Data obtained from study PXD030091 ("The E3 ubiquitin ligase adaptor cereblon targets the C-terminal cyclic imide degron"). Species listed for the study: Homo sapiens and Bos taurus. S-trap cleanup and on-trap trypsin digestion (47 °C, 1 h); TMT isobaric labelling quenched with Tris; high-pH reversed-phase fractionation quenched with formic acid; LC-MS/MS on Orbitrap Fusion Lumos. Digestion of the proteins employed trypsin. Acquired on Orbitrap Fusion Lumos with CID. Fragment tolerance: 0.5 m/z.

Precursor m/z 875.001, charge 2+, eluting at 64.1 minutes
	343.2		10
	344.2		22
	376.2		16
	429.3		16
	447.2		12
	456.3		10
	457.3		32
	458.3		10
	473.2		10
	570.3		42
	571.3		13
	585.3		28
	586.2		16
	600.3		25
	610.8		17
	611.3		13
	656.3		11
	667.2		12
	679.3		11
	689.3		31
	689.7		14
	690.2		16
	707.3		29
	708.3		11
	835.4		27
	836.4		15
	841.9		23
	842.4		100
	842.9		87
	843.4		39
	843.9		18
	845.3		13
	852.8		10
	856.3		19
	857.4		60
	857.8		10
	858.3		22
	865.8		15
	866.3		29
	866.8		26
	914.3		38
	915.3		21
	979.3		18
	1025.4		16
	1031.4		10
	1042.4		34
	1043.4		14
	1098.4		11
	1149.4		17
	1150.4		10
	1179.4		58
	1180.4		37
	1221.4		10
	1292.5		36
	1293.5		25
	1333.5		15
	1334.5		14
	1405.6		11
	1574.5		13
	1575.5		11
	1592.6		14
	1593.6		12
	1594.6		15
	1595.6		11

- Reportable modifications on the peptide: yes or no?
  Yes - a TMT 6/10/11-plex tag on the N-terminus.

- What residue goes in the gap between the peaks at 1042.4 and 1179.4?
  They sit 137.0 apart, and that matches histidine (H) (residue mass 137.1).

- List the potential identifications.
  (+229.16)-NILHQGQEAILQR
Match probability: 99%

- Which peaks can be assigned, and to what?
  600.3 is y5, 857.4 is y7, 914.3 is y8, 1042.4 is y9, 1179.4 is y10, 1292.5 is y11, 1405.6 is y12, 344.2 is b1, 457.3 is b2, 570.3 is b3, 707.3 is b4, 835.4 is b5, 1149.4 is b8, 610.8 is b9(2+), 1333.5 is b10, 667.2 is b10(2+), 689.3 is b4-H2O, 679.3 is a4, 429.3 is a2 or y7(2+), 865.8 is precursor-H2O(2+), 458.3 is b2 13C, 571.3 is b3 13C, 708.3 is b4 13C, 836.4 is b5 13C, 915.3 is y8 13C, 1043.4 is y9 13C, 1150.4 is b8 13C, 1180.4 is y10 13C, 1293.5 is y11 13C, 1334.5 is b10 13C

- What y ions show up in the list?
  y5, y7, y8, y9, y10, y11 and y12.